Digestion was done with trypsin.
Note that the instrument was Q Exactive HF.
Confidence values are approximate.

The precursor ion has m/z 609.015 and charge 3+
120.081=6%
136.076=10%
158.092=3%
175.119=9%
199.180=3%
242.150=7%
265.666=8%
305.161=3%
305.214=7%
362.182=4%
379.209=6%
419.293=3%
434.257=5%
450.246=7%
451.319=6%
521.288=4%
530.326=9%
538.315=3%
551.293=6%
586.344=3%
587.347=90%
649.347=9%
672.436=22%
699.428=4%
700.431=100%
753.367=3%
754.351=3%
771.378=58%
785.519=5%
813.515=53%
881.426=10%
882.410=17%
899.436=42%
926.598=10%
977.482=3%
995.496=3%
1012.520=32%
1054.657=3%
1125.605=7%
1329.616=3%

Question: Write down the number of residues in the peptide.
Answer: It contains 14 residues.

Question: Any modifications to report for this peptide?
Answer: Yes. Modification(s): a TMTpro tag on the N-terminus.

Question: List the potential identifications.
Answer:
1. (+304.21)-PQGLILQYGTAGFR (confident, 99%)

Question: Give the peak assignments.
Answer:
imm F	120.081
imm Y	136.076
y1-NH3	158.092
y1	175.119
int. LQ	242.150
y2-NH3	305.161
tag ion	305.214
y3-NH3	362.182
y3	379.209
y4	450.246
b2	530.326
y5	551.293
b3	587.347
a4	672.436
b4	700.431
y7-H2O	753.367
y7-NH3	754.351
y7	771.378
a5	785.519
b5	813.515
y8-H2O	881.426
y8-NH3	882.410
y8	899.436
b6	926.598
y9-NH3	995.496
y9	1012.520
b7	1054.657
y10	1125.605

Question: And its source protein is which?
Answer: Phosphoacetylglucosamine mutase (Pgm3, A6I1U8), residues 16 to 29.

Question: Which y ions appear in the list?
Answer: y1, y3, y4, y5, y7, y8, y9 and y10.